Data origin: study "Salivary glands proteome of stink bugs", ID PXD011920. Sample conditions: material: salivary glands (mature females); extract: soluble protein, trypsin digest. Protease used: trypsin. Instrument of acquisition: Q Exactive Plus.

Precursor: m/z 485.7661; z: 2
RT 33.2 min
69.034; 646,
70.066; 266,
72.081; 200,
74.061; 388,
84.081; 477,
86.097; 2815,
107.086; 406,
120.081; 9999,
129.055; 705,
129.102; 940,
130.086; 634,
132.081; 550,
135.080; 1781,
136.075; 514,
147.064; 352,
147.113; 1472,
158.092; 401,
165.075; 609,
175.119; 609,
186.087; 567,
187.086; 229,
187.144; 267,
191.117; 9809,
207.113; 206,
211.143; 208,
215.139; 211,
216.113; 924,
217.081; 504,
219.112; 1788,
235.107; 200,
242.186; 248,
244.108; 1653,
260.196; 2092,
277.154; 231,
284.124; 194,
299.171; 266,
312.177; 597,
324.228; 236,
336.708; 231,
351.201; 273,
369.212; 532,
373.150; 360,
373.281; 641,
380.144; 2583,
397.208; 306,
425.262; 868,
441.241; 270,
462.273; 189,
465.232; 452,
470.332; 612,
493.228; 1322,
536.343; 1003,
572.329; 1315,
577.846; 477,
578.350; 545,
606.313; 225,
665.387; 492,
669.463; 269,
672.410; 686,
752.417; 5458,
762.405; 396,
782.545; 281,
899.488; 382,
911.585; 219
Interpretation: AFSEYIIK [99%]
Molecular formula: C47H71N9O13 | Theoretical neutral mass: 969.5171 Da | Intensity explained: 68% | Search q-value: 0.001 | Measured neutral mass: 969.518 Da | Stretches of unproven order: none
Assigned peaks:
| m/z | ion |
|---|---|
| 120.081 | Imm-F |
| 191.117 | a2 |
| 752.417 | y6 |
| 86.097 | Imm-L/I |
| 380.144 | internal SEY |
| 260.196 | y2 |
| 219.112 | b2 |
| 147.113 | y1 |
| 493.228 | internal SEYI |
| 536.343 | y4 |
| 129.102 | y1-H2O |
| 373.281 | y3 |
| 130.086 | y1-NH3 |
| 136.075 | Imm-Y |
| 217.081 | internal SE |
| 665.387 | y5 |
| 84.081 | Imm-K-NH3 |
| 899.488 | y7 |
| 441.241 | y7-H2O^2 |
| 242.186 | y2-H2O |
| 277.154 | internal YI |
| 207.113 | internal FS-CO |
| 235.107 | internal FS |